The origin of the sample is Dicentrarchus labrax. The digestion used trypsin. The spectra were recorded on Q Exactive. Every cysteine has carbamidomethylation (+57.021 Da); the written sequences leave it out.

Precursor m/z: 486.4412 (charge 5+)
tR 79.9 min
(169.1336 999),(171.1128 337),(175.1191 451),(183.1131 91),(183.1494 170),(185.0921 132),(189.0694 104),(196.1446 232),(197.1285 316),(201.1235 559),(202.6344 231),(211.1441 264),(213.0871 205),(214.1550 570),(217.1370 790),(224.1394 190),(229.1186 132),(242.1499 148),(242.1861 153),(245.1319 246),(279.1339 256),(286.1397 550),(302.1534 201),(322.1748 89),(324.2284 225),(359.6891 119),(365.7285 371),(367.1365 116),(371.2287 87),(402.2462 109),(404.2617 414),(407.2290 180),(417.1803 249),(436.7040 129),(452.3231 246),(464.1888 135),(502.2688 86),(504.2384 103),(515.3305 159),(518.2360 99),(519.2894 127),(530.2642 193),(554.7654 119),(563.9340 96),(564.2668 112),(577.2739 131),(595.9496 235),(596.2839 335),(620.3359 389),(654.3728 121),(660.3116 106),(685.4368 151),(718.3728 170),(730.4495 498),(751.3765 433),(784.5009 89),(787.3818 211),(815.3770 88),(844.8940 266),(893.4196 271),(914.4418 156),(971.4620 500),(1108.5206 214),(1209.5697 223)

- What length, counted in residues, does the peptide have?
  The peptide is 22 residues long.

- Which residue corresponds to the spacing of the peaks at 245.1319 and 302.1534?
  Peak-to-peak difference 57.0215; matches glycine (G), residue mass 57.0215.

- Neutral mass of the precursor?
  The expression (m/z − 1.00728) × 5 evaluates to 2427.170 Da.

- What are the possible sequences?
  IMGLDLPDGGHLTHGYMTDTKR
Confidence in the match: confident

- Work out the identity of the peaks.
    175.12 y1
  202.63 y3^2+
  217.14 a2
  245.13 b2
  286.14 GLD internal
  302.15 b3
  367.14 DGGH internal
  404.26 y3
  417.18 MGLD internal
  464.19 PDGGH internal
  502.27 a5
  519.29 y4
  530.26 b5
  554.77 y9^2+
  577.27 PDGGHL internal
  595.95 y16^3+
  596.28 y10-18^2+
  620.34 y5
  751.38 y6
  787.38 y14^2+
  844.89 y15^2+
  893.42 y16^2+
  914.44 y7
  971.46 y8
  1108.52 y9
  1209.57 y10

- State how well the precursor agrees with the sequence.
  m/z (calc) = 486.4408; error = +0.9 ppm.

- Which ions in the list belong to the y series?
  y1, y3, y4, y5, y6, y7, y8, y9, y10, y14, y15 and y16.

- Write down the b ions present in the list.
  b2, b3 and b5.

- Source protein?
  glycine hydroxymethyltransferase (LOC127377667, A0A8C4H5R4), residues 191 to 212.